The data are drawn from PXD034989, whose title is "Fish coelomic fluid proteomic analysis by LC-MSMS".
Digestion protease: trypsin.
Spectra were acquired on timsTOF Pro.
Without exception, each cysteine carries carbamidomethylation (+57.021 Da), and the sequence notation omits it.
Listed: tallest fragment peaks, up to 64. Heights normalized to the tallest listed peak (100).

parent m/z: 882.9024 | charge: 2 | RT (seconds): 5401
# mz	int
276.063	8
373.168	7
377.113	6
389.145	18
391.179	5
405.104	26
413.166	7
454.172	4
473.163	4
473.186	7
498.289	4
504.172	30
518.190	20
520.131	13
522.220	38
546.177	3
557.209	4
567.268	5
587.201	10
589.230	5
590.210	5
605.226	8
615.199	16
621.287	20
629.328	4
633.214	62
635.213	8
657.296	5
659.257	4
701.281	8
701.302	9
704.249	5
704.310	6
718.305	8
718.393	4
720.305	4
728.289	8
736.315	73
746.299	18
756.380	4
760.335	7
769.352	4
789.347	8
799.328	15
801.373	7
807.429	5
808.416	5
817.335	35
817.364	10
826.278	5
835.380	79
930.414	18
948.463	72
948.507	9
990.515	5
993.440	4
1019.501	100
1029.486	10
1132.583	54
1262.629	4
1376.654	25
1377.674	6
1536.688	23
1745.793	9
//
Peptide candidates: {"DLCDELALVDVMEDK": 0.99}
Share of listed intensity explained: 78%
Bonds covered: 11 of 14
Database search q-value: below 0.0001
Protein: L-lactate dehydrogenase (ldha, A0A8D0ALP3)
Location: 45-59
Observed mass: 1763.790 Da
Fragment assignments:
276.06 CD internal
373.17 y3-H2O
389.15 b3
391.18 y3
405.10 CDE internal
504.17 b4
518.19 LCDE internal
522.22 y4
615.20 b5-H2O
621.29 y5
633.21 b5
718.31 y6-H2O
728.29 b6-H2O
736.32 y6
746.30 b6
760.34 y13-NH3++
799.33 b7-H2O
817.34 b7
817.36 y7-H2O
835.38 y7
930.41 b8
948.46 y8
1019.50 y9
1029.49 b9
1132.58 y10
1376.65 y12
1536.69 y13